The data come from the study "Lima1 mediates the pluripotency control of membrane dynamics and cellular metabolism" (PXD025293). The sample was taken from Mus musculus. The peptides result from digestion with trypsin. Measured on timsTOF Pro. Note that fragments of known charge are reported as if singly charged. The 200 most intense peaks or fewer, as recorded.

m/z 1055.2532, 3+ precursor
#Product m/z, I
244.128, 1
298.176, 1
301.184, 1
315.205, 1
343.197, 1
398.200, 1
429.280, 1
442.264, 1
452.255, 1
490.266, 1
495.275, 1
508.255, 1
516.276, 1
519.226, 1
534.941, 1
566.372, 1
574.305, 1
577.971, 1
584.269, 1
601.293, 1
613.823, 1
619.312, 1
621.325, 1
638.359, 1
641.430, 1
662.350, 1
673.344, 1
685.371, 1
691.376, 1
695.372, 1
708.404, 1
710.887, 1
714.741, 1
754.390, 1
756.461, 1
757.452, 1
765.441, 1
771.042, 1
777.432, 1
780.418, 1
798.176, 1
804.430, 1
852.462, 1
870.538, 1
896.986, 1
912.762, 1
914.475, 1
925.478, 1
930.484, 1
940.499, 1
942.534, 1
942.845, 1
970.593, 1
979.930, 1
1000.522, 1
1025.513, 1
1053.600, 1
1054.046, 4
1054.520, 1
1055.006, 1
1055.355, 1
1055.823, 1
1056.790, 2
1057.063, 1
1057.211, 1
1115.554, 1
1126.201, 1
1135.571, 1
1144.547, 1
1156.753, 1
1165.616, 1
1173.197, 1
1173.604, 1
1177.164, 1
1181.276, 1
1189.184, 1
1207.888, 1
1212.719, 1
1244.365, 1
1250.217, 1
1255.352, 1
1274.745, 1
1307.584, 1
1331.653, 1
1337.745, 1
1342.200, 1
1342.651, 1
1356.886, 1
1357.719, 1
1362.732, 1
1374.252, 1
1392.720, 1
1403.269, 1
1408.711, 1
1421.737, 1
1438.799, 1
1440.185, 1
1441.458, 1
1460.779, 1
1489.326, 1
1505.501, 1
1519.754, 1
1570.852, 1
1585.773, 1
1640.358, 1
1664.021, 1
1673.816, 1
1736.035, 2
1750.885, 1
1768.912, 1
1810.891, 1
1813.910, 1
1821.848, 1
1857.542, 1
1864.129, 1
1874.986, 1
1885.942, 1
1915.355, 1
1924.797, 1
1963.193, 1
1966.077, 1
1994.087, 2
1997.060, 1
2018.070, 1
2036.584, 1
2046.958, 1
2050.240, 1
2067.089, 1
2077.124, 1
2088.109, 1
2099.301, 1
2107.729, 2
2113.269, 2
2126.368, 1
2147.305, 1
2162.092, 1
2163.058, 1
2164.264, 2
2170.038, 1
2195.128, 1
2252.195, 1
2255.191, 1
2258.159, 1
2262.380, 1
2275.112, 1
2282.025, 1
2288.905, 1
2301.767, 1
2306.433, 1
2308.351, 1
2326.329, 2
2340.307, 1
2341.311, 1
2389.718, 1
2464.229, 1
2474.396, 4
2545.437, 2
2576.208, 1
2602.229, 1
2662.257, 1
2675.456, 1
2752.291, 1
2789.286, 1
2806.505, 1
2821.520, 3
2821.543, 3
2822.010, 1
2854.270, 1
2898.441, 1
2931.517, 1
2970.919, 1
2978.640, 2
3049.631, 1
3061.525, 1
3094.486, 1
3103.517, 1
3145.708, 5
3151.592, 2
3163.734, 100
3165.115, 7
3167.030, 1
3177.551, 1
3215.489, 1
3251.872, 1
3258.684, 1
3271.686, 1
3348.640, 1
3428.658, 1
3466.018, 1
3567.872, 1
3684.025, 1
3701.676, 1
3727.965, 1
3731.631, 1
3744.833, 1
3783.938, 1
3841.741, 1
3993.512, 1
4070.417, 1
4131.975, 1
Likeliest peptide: SVGVFEAFYNSVKPIQIINSTIDVLKPGK, 90%
Chemical formula: C147H235N35O42
Calculated monoisotopic mass: 3162.7329 Da
Error: +1.5 ppm
Intensity explained: 50%
Bond coverage: 17 of 28
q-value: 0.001
Observed mass: 3162.738 Da
Annotated peaks: 301.184 = y3; 429.280 = y4; 641.430 = y6; 756.461 = y7; 970.593 = y9; 1736.035 = y16; 1864.129 = y17; 1963.193 = y18; 2050.240 = y19; 2164.264 = y20; 2474.396 = y22; 2545.437 = y23; 1337.745 = y24^2+; 2821.543 = y25; 1489.326 = y27^2+; 244.128 = b3; 343.197 = b4; 490.266 = b5; 619.312 = b6; 940.499 = b17^2+; 601.293 = b6-18; 754.390 = b14-18^2+; 315.205 = a4; 3163.734 = parent